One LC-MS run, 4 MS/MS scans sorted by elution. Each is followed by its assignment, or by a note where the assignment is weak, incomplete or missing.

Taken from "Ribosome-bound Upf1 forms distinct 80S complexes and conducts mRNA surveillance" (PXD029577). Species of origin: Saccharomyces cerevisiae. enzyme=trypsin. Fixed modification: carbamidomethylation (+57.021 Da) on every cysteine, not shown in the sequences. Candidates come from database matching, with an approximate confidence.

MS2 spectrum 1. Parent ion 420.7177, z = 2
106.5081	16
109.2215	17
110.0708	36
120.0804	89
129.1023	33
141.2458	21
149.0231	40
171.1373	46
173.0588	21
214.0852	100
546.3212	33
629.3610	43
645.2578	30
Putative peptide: KFEM[+15.9949]AAK [less likely]
Fragment annotation: 120.0804 -> F immonium, 129.1023 -> y(1)-H2O

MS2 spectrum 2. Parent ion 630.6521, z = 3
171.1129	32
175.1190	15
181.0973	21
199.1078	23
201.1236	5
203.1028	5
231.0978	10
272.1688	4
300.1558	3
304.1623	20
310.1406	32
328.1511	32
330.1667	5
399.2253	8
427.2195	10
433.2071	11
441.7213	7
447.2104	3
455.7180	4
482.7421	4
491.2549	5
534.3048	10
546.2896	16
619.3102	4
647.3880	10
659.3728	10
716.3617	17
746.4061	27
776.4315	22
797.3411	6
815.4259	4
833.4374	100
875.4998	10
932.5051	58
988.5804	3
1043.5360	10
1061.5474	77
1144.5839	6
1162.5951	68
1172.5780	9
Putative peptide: unassigned

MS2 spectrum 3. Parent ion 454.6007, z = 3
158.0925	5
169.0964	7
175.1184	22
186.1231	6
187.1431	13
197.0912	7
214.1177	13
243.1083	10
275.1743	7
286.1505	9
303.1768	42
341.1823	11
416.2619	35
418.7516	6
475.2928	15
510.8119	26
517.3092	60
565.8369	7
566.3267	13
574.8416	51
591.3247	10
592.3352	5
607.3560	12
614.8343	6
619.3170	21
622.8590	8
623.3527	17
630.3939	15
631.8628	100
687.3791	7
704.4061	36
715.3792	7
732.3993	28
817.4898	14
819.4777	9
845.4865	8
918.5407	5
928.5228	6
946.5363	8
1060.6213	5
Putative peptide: no reliable match

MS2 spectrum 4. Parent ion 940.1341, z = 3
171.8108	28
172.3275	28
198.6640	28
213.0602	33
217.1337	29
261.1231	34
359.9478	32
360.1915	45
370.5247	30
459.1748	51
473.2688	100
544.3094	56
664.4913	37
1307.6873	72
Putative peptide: no confident match